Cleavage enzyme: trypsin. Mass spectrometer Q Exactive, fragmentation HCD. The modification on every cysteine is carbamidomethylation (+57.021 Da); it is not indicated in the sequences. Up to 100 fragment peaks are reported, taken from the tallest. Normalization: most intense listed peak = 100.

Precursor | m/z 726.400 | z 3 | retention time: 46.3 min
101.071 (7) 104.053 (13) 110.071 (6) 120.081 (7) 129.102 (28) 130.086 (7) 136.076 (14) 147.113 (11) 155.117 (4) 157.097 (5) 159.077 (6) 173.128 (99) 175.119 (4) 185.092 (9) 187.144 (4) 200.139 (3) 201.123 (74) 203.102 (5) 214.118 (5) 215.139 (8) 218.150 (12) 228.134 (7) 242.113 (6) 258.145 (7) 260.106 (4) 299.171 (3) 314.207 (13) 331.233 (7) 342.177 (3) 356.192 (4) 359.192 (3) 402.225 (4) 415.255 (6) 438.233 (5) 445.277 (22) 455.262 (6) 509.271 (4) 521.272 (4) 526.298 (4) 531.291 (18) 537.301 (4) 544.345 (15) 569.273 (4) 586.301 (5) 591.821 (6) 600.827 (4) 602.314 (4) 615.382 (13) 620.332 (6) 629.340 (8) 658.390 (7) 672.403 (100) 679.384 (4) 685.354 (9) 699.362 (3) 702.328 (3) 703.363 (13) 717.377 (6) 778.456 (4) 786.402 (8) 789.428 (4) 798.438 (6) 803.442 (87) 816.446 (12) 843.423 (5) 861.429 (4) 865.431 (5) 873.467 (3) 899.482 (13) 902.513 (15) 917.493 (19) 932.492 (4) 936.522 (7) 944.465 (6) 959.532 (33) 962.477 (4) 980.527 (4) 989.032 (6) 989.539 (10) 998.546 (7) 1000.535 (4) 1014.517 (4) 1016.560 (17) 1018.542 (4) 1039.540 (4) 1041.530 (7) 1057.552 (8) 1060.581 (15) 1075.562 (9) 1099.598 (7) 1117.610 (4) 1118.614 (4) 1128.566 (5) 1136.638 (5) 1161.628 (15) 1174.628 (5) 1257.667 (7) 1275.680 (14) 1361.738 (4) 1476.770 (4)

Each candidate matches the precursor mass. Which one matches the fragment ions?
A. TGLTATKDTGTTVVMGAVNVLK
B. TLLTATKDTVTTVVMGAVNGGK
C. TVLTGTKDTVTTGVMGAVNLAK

TVLTGTKDTVTTGVMGAVNLAK, listed as C. Matching the b and y ions to the spectrum gives 2 for A, 3 for B and 26 for C.

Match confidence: 99%
Peak annotations: 147.11 [y1]; 218.15 [y2]; 331.23 [y3]; 445.28 [y4]; 544.35 [y5]; 615.38 [y6]; 672.40 [y7]; 803.44 [y8]; 402.23 [y8++]; 902.51 [y9]; 959.53 [y10]; 1060.58 [y11]; 1161.63 [y12]; 1361.74 [y14]; 1476.77 [y15]; 932.49 [y19++]; 989.03 [y20++]; 201.12 [b2]; 314.21 [b3]; 415.26 [b4]; 816.45 [b8]; 917.49 [b9]; 1016.56 [b10]; 1117.61 [b11]; 1275.68 [b13]; 980.53 [b20++]; 129.10 [y1-H2O]; 130.09 [y1-NH3]; 200.14 [y2-H2O]; 798.44 [b8-H2O]; 899.48 [b9-H2O]; 998.55 [b10-H2O]; 1099.60 [b11-H2O]; 600.83 [b12-H2O++]; 1257.67 [b13-H2O]; 629.34 [b13-H2O++]; 173.13 [a2]; 157.10 [int. GV]; 159.08 [int. TG]; 185.09 [int. TT-H2O]; 187.14 [int. LT-CO]; 203.10 [int. TT]; 214.12 [int. VN]; 215.14 [int. LT]; 228.13 [int. NL]; 258.15 [int. TGV]; 260.11 [int. MGA]; 299.17 [int. NLA]; 342.18 [int. GAVN]; 359.19 [int. VTTG]; 104.05 [imm. M]; 989.54 [y20++ M+1]; 1118.61 [b11 M+1]